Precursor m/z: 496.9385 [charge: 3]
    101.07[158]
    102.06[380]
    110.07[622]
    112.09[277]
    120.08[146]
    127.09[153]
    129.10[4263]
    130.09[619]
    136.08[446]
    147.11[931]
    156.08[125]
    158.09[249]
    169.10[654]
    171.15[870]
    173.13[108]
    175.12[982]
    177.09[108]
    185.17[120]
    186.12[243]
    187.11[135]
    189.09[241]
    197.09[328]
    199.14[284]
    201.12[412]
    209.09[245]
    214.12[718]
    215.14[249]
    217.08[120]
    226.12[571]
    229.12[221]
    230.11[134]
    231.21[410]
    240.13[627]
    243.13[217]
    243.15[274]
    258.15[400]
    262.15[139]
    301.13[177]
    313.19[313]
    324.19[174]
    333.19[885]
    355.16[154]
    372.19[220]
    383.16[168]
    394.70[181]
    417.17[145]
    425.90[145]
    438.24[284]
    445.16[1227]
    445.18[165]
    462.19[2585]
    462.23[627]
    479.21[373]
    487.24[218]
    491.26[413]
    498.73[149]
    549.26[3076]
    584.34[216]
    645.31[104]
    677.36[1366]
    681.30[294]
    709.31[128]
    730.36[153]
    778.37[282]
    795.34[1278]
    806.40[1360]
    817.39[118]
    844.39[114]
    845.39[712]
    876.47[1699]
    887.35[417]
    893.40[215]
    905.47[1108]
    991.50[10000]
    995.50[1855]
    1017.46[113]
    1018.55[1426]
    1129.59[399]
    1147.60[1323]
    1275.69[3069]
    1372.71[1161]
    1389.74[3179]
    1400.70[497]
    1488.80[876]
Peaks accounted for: 175.12 y1 | 262.15 y2 | 333.19 y3 | 462.23 y4 | 549.26 y5 | 677.36 y6 | 806.40 y7 | 905.47 y8 | 1018.55 y9 | 1147.60 y10 | 1275.69 y11 | 425.90 y11 3+ | 1389.74 y12 | 214.12 b2 | 584.34 b5 | 158.09 y1-NH3 | 394.70 y7-H2O 2+ | 1129.59 y10-H2O | 1372.71 y12-NH3 | 197.09 b2-NH3 | 186.12 a2 | 491.26 p-NH3 3+ | 1488.80 p | 372.19 internal NKE | 102.06 Imm-E | 112.09 Imm-R-NH3
Matches:
- VNKELVEKSEASR [near certain, 99%]
Modified residues: none
Formula: C62H109N19O23
Bond coverage: 12 of 12
Measured neutral mass: 1487.794 Da
Residues whose order the peaks leave open: none

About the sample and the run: The biological source of the sample is Mus musculus. The proteins were cleaved with trypsin. Spectra were acquired on Q Exactive HF. Fragment peaks have been charge-reduced to 1+ wherever their charge could be determined.